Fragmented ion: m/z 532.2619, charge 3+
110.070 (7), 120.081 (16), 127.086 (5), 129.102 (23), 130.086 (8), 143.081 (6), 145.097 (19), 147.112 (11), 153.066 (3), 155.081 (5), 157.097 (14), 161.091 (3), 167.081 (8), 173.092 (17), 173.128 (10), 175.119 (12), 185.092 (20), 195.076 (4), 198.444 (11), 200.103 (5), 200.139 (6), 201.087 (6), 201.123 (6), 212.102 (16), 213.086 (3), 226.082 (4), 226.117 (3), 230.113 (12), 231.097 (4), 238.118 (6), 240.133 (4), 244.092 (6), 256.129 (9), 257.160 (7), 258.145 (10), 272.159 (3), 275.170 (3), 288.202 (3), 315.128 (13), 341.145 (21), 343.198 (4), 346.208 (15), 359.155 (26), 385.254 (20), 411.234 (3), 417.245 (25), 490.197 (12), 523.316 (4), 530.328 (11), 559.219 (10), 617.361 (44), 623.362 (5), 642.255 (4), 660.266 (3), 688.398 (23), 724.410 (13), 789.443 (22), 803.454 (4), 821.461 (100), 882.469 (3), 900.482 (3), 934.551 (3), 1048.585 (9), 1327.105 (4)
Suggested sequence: [Carbamidomethyl]-ATEMSTQTASLAAQK
Certainty: fair
Not ruled out: -
Peak identities:
147.112	y1
275.170	y2
346.208	y3
417.245	y4
530.328	y5
617.361	y6
688.398	y7
789.443	y8
230.113	b2
359.155	b3
490.197	b4
129.102	y1-H2O
130.086	y1-NH3
257.160	y2-H2O
258.145	y2-NH3
900.482	y9-NH3
212.102	b2-H2O
341.145	b3-H2O
559.219	b5-H2O
660.266	b6-H2O
272.159	internal ASL
343.198	internal ASLA

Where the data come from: The sample comes from Schistosoma mansoni. Experimental condition: material: esophageal fragment of adult worm; time: adult, 45 days after mouse infection. Digestion of the proteins employed trypsin. The instrument in this experiment was Q Exactive HF.